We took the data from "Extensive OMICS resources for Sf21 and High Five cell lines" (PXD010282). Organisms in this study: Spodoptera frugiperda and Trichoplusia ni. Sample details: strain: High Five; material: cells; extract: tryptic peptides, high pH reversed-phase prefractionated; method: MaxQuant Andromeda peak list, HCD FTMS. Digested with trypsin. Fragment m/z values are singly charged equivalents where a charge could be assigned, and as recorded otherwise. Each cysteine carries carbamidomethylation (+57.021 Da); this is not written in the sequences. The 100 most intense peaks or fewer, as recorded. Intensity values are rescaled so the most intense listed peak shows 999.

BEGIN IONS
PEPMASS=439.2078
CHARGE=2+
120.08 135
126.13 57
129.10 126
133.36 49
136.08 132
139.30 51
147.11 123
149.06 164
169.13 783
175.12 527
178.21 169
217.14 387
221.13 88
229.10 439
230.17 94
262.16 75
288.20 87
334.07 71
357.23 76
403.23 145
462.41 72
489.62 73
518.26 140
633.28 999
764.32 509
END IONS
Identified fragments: 175.12 [y1], 217.14 [a2], 288.20 [y2], 403.23 [y3], 518.26 [y4], 633.28 [y5], 764.32 [y6]
Matches: {"LMDDDLR": "more likely than not, 80%", "MLDDVER": "less likely, 20%"}
More than one peptide fits the precursor and some of the fragments.
Observed mass: 876.401 Da